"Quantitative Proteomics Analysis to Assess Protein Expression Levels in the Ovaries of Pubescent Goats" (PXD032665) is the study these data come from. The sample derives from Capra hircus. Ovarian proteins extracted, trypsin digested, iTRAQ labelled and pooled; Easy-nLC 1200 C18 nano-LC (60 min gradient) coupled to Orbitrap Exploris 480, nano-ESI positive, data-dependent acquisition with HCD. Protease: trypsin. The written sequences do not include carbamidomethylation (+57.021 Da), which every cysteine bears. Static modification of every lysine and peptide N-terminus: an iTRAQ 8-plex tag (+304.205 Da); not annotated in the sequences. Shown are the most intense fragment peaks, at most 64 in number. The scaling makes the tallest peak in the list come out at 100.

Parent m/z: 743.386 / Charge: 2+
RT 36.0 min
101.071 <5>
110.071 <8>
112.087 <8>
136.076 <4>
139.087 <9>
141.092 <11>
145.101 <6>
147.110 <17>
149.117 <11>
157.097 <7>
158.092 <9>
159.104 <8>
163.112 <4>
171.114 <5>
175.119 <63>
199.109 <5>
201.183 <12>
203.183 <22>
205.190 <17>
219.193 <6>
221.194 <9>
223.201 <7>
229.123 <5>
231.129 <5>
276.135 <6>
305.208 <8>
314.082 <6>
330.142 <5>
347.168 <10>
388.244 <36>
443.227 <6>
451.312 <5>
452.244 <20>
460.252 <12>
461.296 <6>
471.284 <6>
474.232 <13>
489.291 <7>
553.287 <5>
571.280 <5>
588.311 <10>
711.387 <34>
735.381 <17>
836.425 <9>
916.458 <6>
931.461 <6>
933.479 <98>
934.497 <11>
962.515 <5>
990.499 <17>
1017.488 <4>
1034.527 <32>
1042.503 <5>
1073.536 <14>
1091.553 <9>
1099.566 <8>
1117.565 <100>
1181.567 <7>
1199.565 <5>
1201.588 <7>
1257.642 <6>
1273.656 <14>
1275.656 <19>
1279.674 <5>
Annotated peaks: {"imm. Q": 101.071, "imm. R-NH3": 112.087, "y1-NH3+": 158.092, "y1+": 175.119, "y3-NH3+": 330.142, "y3+": 347.168, "y4-NH3+": 443.227, "b1+": 452.244, "y4+": 460.252, "internal PTFQ": 474.232, "y5-NH3+": 571.280, "y5+": 588.311, "precursor-CH4SO++": 711.387, "y6+": 735.381, "y7+": 836.425, "y8-NH3+": 916.458, "y8+": 933.479, "y9-NH3+": 1017.488, "y9+": 1034.527}
Best hit: M[+15.9949]TPTFQLGDR
Estimated probability: 99%
PTMs: oxidation on M1
Calculated mass: 1484.7600 Da
Intensity explained: 42%
Bond coverage: 8 of 9
Species: Capra hircus
Neutral mass: 1484.757 Da